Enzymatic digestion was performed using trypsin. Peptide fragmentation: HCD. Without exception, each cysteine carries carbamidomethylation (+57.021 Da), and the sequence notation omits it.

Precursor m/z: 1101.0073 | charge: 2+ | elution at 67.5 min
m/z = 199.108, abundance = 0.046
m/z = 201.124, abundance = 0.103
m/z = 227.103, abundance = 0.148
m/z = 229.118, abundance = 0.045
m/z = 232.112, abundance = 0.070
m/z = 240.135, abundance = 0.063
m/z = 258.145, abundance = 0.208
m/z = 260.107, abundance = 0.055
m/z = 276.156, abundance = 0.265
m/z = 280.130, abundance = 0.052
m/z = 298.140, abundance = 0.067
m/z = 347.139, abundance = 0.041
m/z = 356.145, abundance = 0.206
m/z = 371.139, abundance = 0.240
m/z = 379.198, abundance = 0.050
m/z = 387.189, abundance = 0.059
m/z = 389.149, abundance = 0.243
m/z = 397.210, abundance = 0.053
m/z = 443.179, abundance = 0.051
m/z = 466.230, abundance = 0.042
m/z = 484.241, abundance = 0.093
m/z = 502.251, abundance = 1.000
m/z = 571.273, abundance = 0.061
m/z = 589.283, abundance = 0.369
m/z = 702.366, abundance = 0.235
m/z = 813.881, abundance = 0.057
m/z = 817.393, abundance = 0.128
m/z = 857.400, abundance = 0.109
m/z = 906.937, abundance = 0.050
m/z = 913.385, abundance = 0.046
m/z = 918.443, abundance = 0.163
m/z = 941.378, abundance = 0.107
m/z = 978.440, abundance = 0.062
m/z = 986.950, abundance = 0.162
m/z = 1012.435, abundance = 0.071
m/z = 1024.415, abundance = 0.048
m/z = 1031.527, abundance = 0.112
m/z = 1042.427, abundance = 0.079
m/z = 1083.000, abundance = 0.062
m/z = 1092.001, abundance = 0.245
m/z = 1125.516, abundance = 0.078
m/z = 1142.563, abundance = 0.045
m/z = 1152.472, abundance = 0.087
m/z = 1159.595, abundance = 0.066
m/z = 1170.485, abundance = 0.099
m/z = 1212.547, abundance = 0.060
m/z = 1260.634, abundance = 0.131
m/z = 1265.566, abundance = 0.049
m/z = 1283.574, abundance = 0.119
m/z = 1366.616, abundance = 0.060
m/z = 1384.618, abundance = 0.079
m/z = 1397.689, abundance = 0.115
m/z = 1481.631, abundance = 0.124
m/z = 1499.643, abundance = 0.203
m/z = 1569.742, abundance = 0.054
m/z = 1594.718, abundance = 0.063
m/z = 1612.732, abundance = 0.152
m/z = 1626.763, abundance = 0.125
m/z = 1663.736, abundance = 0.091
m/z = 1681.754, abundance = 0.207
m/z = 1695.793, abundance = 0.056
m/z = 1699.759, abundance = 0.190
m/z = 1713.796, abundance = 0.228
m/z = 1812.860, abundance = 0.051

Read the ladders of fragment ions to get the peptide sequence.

Charge 2+ and m/z 1101.0073 put the neutral mass of the precursor at 2200.000 Da.

y series | from C-terminus | start H2O + H+ (19.018):
y2 276.156: +257.138 = a gap that could be E + K, or R + T
y4 502.251: +226.095 = a gap that could be E + P
y5 589.283: +87.032 = S
y6 702.366: +113.083 = L/I
y7 817.393: +115.027 = D
y8 918.443: +101.050 = T
y9 1031.527: +113.084 = L/I
y10 1159.595: +128.068 = Q
y11 1260.634: +101.039 = T
y12 1397.689: +137.055 = H
y14 1569.742: +172.053 = a gap that could be D + G
y15 1626.763: +57.021 = G
y16 1713.796: +87.033 = S
y17 1812.860: +99.064 = V
Delta mass, final y ion to intact peptide (MH+): 388.15 = a stretch that the mass alone does not identify

In the b series, reading runs from the N-terminus and begins at a proton (1.007):
b2 229.118: +228.111 = a gap that could be D + L/I, or E + V, or M + P
b3 389.149: +160.031 = C(+57.02)
b 941.378: +552.229 = a stretch that the mass alone does not identify
b 1042.427: +101.049 = T
b 1170.485: +128.058 = Q
b 1283.574: +113.089 = L/I
b 1384.618: +101.044 = T
b 1499.643: +115.025 = D
b 1612.732: +113.089 = L/I
b 1699.759: +87.027 = S

That gives [228.111]CVSG[172.053]HTQLTDLS[226.095][257.138]; these steps do not settle the rest. Leu and Ile weigh the same, so both are written L.

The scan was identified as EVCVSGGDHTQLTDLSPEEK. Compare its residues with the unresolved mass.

The gap of 228.111 is EV, calculated 228.111.
The gap of 172.053 is GD, calculated 172.048.
The gap of 226.095 is PE, calculated 226.095.
The gap of 257.138 is EK, calculated 257.138.
The peptide's calculated mass is 2199.995 Da.

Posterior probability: 0.99
Explained peaks:
199.108 → internal PE-CO
201.124 → a2
227.103 → internal PE
229.118 → b2
232.112 → internal VC-CO
258.145 → y2-H2O
260.107 → internal VC
276.156 → y2
347.139 → internal CVS
356.145 → internal PEE
371.139 → b3-H2O
387.189 → y3-H2O
389.149 → b3
443.179 → internal SPEE
484.241 → y4-H2O
502.251 → y4
571.273 → y5-H2O
589.283 → y5
702.366 → y6
813.881 → y15 2+
817.393 → y7
857.400 → y16 2+
906.937 → y17 2+
913.385 → a9
918.443 → y8
941.378 → b9
978.440 → y18-NH3 2+
986.950 → y18 2+
1024.415 → b10-H2O
1031.527 → y9
1042.427 → b10
1092.001 → p-H2O 2+
1142.563 → y10-NH3
1152.472 → b11-H2O
1159.595 → y10
1170.485 → b11
1260.634 → y11
1265.566 → b12-H2O
1283.574 → b12
1366.616 → b13-H2O
1384.618 → b13
1397.689 → y12
1481.631 → b14-H2O
1499.643 → b14
1569.742 → y14
1594.718 → b15-H2O
1612.732 → b15
1626.763 → y15
1681.754 → b16-H2O
1695.793 → y16-H2O
1699.759 → b16
1713.796 → y16
1812.860 → y17